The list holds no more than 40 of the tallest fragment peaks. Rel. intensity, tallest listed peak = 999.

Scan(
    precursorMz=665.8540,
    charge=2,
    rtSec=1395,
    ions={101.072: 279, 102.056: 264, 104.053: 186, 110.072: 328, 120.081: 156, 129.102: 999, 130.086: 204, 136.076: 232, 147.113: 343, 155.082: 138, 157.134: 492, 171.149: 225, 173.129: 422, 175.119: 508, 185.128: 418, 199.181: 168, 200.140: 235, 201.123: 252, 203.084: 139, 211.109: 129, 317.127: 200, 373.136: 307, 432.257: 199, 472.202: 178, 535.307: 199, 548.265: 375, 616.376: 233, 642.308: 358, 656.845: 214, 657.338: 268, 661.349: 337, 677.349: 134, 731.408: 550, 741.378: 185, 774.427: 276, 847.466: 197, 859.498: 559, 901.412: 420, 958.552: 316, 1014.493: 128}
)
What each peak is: 175.119 -> y1; 432.257 -> y4; 616.376 -> y6; 731.408 -> y7; 859.498 -> y8; 373.136 -> b3; 472.202 -> b4; 535.307 -> y10-NH3++; 102.056 -> a1; 656.845 -> prec-H2O++; 657.338 -> prec-NH3++; 101.072 -> Imm-Q
Proposed peptide: EDQVKDAISAVR - near certain
Formula: C55H95N17O21; Theoretical neutral mass: 1329.6888 Da; Error: +3.5 ppm; Cleavages seen: 6 of 11; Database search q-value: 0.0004; From protein: Shikimate dehydrogenase (NADP(+)) (aroE, B0ME96); Precursor neutral mass: 1329.693 Da

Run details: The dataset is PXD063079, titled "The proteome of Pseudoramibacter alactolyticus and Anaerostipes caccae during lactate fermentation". The study's record names Anaerostipes caccae and Pseudoramibacter alactolyticus. Recorded for this sample: material: cells; time: mid-exponential phase. Enzyme: trypsin. The peptide ions were fragmented by HCD; the mass spectrometer was Q Exactive.